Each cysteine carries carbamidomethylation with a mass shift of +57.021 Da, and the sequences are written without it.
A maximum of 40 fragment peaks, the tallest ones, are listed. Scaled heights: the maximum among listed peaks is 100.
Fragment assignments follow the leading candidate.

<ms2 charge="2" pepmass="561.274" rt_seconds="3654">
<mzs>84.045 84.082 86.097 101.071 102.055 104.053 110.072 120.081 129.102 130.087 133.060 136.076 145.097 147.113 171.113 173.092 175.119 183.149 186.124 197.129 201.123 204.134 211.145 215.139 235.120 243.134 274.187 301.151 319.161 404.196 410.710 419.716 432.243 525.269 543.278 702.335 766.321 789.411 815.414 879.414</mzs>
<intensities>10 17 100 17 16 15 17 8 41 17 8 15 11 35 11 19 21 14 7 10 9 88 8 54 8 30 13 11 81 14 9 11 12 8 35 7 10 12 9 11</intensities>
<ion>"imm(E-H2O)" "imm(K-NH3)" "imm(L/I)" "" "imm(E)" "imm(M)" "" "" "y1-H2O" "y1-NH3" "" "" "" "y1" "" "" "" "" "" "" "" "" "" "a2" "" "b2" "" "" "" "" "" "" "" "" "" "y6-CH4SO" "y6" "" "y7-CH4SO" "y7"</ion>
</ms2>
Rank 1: LEIDEEM[Oxidation]VK - 90%
Elemental formula: C47H80N10O19S | Calculated mass: 1120.5322 Da | Bonds covered: 3 of 8 | From protein: Large ribosomal subunit protein mL37 (mrpl-37, O18199) | Species: Caenorhabditis elegans | Order not shown by the fragments: L1-E2, D4-V8

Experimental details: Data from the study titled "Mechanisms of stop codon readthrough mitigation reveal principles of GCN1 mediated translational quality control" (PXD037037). Species listed for the study: Caenorhabditis elegans and Homo sapiens. enzyme=trypsin. Data were collected with HCD fragmentation on Q Exactive HF.